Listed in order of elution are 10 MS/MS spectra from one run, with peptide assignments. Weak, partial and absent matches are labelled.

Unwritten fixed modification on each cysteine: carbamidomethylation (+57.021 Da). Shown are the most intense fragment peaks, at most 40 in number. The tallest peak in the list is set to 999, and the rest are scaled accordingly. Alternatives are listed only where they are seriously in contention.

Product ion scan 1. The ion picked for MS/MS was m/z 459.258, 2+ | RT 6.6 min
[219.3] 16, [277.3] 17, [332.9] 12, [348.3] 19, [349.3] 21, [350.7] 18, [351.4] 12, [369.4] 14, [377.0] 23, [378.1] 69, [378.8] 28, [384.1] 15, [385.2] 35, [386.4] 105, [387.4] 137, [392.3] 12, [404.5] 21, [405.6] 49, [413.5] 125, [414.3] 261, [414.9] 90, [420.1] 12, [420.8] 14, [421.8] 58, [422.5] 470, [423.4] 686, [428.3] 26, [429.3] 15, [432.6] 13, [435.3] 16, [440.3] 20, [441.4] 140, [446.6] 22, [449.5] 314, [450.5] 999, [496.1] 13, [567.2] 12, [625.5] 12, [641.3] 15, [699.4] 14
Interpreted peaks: 423.4 -> y3 +NQR[Label:13C(6)], 450.5 -> prec-H2O²⁺
Proposed peptide: LYAFNQR[Label:13C(6)] - less likely
Observed mass: 916.501 Da

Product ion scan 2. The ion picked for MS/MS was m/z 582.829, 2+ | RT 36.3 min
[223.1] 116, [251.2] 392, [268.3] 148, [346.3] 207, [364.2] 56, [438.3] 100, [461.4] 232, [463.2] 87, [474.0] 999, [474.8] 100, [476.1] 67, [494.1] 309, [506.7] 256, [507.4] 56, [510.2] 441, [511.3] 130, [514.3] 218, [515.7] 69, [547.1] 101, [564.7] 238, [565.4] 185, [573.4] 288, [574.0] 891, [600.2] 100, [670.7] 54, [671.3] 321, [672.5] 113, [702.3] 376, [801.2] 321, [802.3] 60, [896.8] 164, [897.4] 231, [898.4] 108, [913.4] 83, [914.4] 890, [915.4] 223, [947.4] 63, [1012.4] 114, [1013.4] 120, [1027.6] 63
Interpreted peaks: 268.3 -> y2 +DK[Label:13C(6)], 494.1 -> y4 +PE, 565.4 -> y5 +A, 702.3 -> y6 +H, 801.2 -> y7 +V, 914.4 -> y8 +L, 1027.6 -> y9 +L, 514.3 -> y9²⁺, 251.2 -> b2 +HL, 364.2 -> b3 +L, 463.2 -> b4 +V, 600.2 -> b5 +H, 671.3 -> b6 +A, 897.4 -> b8 +PE, 1012.4 -> b9 +D, 506.7 -> b9²⁺, 476.1 -> y4-H2O, 547.1 -> y5-H2O, 346.3 -> b3-H2O, 223.1 -> a2, 574.0 -> prec-H2O²⁺, 672.5 -> b6 13C, 802.3 -> y7 13C, 898.4 -> b8 13C, 915.4 -> y8 13C
Proposed peptide: HLLVHAPEDK[Label:13C(6)] - almost certain
Modified residues: a heavy SILAC label on K10
Bonds covered: 8 of 9
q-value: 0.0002
Observed mass: 1163.643 Da

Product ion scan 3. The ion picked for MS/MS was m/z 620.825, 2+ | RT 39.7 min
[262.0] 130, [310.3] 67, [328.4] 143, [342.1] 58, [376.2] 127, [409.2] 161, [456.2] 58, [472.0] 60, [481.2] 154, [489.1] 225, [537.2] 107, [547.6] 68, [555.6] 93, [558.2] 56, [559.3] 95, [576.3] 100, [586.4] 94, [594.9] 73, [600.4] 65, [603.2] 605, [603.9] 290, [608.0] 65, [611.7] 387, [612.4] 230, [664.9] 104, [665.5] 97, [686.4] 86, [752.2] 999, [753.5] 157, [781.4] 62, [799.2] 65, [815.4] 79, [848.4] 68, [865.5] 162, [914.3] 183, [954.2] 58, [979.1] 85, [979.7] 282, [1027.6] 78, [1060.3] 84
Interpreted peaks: 310.3 -> y2 +ER[Label:13C(6)], 409.2 -> y3 +V, 537.2 -> y4 +Q, 665.5 -> y5 +Q, 752.2 -> y6 +S, 865.5 -> y7 +L, 979.7 -> y8 +N, 547.6 -> y9²⁺ +N, 262.0 -> b2 +FN, 376.2 -> b3 +N, 489.1 -> b4 +L, 576.3 -> b5 +S, 1060.3 -> b9, 848.4 -> y7-NH3, 472.0 -> b4-NH3, 558.2 -> b5-H2O, 559.3 -> b5-NH3, 686.4 -> b6-H2O, 815.4 -> b7-NH3, 914.3 -> b8-NH3, 611.7 -> prec-H2O²⁺
Proposed peptide: FNNLSQQVER[Label:13C(6)] - almost certain
Modified residues: a heavy SILAC label on R10
Bonds covered: 9 of 9
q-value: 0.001
Observed mass: 1239.635 Da

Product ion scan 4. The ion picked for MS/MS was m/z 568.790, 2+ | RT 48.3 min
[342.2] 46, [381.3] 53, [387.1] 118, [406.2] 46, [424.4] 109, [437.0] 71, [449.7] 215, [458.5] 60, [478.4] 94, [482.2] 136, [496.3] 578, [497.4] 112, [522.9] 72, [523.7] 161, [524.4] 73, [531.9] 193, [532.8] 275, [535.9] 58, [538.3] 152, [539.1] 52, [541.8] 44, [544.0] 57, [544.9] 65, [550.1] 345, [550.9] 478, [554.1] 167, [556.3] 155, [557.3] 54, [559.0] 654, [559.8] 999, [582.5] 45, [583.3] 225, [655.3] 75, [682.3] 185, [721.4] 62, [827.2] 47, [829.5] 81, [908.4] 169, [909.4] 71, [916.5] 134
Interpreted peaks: 381.3 -> y3 +AER[Label:13C(6)], 482.2 -> y4 +T, 583.3 -> y5 +T, 682.3 -> y6 +V, 829.5 -> y7 +F, 916.5 -> y8 +S, 554.1 -> b5, 655.3 -> b6 +T, 437.0 -> b4-H2O, 559.8 -> prec-H2O²⁺
Proposed peptide: GYSFVTTAER[Label:13C(6)] - almost certain
Modified residues: a heavy SILAC label on R10
Bonds covered: 6 of 9
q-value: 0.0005
Observed mass: 1135.565 Da

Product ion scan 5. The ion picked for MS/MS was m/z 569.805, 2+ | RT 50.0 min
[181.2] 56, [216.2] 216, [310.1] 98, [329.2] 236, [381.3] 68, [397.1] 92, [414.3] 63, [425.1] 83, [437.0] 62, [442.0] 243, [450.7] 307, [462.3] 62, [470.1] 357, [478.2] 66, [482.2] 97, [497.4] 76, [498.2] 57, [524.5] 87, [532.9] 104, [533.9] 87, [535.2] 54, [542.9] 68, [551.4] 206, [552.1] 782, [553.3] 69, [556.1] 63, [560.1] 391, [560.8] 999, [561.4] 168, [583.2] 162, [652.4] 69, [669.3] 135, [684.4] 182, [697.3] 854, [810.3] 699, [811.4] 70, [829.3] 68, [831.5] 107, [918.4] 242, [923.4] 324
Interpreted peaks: 181.2 -> y1 +R[Label:13C(6)], 310.1 -> y2 +E, 470.1 -> y3 +C, 697.3 -> y5 +QV, 810.3 -> y6 +L, 923.4 -> y7 +L, 462.3 -> y7²⁺, 216.2 -> b2 +TN, 329.2 -> b3 +L, 442.0 -> b4 +L, 669.3 -> b6 +QV, 829.3 -> b7 +C, 425.1 -> b4-NH3, 652.4 -> b6-NH3, 414.3 -> a4, 560.8 -> prec-H2O²⁺
Proposed peptide: TNLLQVCER[Label:13C(6)] - almost certain
Modified residues: a heavy SILAC label on R9
Bonds covered: 6 of 8
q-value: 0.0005
Observed mass: 1137.595 Da

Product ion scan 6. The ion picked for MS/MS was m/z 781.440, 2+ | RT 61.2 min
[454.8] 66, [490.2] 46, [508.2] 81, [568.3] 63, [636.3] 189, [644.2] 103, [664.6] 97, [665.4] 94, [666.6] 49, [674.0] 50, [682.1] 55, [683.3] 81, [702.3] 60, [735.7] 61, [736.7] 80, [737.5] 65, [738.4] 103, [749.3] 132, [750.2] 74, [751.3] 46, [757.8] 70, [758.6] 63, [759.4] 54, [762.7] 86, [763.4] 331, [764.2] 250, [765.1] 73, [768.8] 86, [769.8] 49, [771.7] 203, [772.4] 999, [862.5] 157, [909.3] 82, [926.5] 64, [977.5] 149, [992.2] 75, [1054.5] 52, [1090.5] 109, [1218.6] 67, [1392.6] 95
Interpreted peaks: 508.2 -> y4, 636.3 -> y5 +Q, 749.3 -> y6 +L, 862.5 -> y7 +L, 977.5 -> y8 +D, 1090.5 -> y9 +L, 1218.6 -> y10 +Q, 674.0 -> y11²⁺ +Q, 926.5 -> b8, 1054.5 -> b9 +Q, 490.2 -> y4-H2O, 568.3 -> b5-NH3, 682.1 -> b6-H2O, 683.3 -> b6-NH3, 909.3 -> b8-NH3, 1392.6 -> b12-NH3, 772.4 -> prec-H2O²⁺, 750.2 -> y6 13C
Proposed peptide: QSQQLDLLQQQVK[Label:13C(6)] - almost certain
Modified residues: a heavy SILAC label on K13
Bonds covered: 8 of 12
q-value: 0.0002
Observed mass: 1560.865 Da

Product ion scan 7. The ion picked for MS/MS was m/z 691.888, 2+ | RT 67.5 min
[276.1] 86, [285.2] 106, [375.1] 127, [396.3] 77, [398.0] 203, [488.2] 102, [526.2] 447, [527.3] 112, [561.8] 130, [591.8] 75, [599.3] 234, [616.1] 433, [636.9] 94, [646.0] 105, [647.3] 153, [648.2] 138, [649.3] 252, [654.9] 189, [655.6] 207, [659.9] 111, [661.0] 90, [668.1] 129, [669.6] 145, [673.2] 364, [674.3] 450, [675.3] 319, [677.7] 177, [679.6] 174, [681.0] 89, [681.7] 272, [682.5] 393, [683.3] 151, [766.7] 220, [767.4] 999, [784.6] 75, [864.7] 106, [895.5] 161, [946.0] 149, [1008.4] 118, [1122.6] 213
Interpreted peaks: 767.4 -> y7, 895.5 -> y8 +Q, 1008.4 -> y9 +L, 1122.6 -> y10 +N, 561.8 -> y10²⁺, 375.1 -> b3 +FIN, 488.2 -> b4 +L, 616.1 -> b5 +Q, 599.3 -> b5-NH3, 682.5 -> prec-H2O²⁺
Proposed peptide: FINLQPSTLTDK[Label:13C(6)] - more likely than not
Observed mass: 1381.761 Da

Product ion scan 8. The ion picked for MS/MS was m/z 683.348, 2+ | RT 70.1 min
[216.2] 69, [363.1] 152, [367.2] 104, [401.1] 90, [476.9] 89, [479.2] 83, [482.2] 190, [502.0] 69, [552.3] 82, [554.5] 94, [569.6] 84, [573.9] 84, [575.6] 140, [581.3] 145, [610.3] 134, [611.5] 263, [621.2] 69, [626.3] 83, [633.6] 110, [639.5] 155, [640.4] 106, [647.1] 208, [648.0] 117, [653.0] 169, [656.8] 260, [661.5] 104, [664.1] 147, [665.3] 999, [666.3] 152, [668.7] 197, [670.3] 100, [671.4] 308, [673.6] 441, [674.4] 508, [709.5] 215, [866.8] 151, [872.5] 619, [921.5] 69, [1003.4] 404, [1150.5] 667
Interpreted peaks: 367.2 -> y3 +TLK[Label:13C(6)], 482.2 -> y4 +D, 581.3 -> y5 +V, 709.5 -> y6 +Q, 872.5 -> y7 +Y, 1003.4 -> y8 +M, 502.0 -> y8²⁺, 1150.5 -> y9 +F, 216.2 -> b2 +TN, 363.1 -> b3 +F, 674.4 -> prec-H2O²⁺
Proposed peptide: TNFMYQVDTLK[Label:13C(6)] - almost certain
Modified residues: a heavy SILAC label on K11
Bonds covered: 7 of 10
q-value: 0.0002
Observed mass: 1364.681 Da

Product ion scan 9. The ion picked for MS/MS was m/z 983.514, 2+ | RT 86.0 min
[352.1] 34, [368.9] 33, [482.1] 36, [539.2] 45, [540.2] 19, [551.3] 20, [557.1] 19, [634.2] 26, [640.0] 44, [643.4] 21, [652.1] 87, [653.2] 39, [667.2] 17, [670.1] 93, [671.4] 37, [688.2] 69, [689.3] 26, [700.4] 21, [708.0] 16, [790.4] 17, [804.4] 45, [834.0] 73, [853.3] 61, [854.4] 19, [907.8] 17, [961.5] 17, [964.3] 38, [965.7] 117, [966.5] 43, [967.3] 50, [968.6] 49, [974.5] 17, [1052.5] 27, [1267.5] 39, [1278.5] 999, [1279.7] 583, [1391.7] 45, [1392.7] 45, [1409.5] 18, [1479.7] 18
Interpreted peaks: 539.2 -> y5, 667.2 -> y6 +Q, 853.3 -> y7 +W, 1052.5 -> y9 +AQ, 1278.5 -> y11 +PE, 640.0 -> y11²⁺, 1391.7 -> y12 +I, 834.0 -> y15²⁺ +STS, 688.2 -> b6, 482.1 -> y8-H2O²⁺, 670.1 -> b6-H2O, 967.3 -> b9-H2O, 540.2 -> y5 13C, 689.3 -> b6 13C, 854.4 -> y7 13C, 1279.7 -> y11 13C, 1392.7 -> y12 13C
Proposed peptide: WLSTSIPEAQWQSSLAR[Label:13C(6)] - almost certain
Modified residues: a heavy SILAC label on R17
Bonds covered: 7 of 16
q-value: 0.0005
Observed mass: 1965.013 Da

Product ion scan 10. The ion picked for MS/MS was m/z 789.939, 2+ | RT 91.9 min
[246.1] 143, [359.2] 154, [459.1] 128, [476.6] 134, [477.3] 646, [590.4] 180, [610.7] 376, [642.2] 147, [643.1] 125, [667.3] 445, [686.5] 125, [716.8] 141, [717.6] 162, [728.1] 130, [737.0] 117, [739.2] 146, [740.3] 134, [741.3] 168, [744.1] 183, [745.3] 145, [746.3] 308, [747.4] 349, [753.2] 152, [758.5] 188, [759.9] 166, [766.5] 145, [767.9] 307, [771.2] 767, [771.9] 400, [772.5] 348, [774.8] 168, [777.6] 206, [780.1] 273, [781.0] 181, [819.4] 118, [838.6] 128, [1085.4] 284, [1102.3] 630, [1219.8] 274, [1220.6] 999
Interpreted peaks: 477.3 -> y4, 590.4 -> y5 +L, 838.6 -> y7 +TF, 1220.6 -> y11, 610.7 -> y11²⁺, 667.3 -> y12²⁺ +L, 246.1 -> b2 +MN, 359.2 -> b3 +L, 642.2 -> b6 +PGE, 741.3 -> b7 +V
Proposed peptide: MNLPGEVTFLPLNK[Label:13C(6)] - almost certain
Modified residues: a heavy SILAC label on K14
Bonds covered: 6 of 13
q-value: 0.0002
Observed mass: 1577.863 Da

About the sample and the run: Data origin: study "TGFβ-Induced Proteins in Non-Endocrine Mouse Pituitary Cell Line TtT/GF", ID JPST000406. The analysed material came from Mus musculus. Sample details: strain: TtT/GF; material: cultured cells; silac mix: vehicle (light) and SB431542 TGFβ receptor I inhibitor (heavy); fraction: fraction 10. Proteolysis was carried out with trypsin. Mass spectrometer: LTQ Orbitrap. Fragment m/z values are accurate only to about 0.5.